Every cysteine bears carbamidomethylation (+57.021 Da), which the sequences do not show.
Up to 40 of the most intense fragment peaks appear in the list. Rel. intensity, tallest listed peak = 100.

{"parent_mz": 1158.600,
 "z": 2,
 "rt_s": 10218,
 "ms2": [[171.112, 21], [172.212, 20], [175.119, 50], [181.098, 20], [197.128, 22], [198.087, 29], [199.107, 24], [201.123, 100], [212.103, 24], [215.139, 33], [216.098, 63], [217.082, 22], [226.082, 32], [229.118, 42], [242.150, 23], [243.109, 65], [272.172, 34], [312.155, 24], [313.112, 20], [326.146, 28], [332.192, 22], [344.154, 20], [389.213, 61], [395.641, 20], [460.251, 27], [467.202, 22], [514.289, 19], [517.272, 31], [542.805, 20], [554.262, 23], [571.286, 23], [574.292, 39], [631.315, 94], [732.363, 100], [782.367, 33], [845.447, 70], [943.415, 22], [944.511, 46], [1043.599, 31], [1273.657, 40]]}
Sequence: DLQNTNLMLDTLVLTGGGAGGGAK
Confidence: 0.90
Runners-up: none in contention
Chemical formula: C97H166N28O35S
From protein: AAA+ ATPase domain-containing protein (CHLRE_02g107050v5, A0A2K3E2P7)
Location: 3871-3894
Species: Chlamydomonas reinhardtii
What each peak is: 197.128 -> int TL-H2O, 198.087 -> int NT-H2O, 201.123 -> a2, 215.139 -> int TL, 216.098 -> int NT, 217.082 -> int DT, 229.118 -> b2, 242.150 -> int LQ, 243.109 -> int QN, 326.146 -> int QNT-H2O, 332.192 -> y4, 344.154 -> int QNT, 389.213 -> y5, 460.251 -> y6, 517.272 -> y7, 574.292 -> y8, 631.315 -> y9, 732.363 -> y10, 782.367 -> b7-NH3, 845.447 -> y11, 944.511 -> y12

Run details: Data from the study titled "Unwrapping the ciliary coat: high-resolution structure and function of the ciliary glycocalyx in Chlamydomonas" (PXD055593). This one is from Chlamydomonas reinhardtii. Protein digestion was performed with trypsin. Spectra were acquired by HCD fragmentation; the instrument was Q Exactive HF.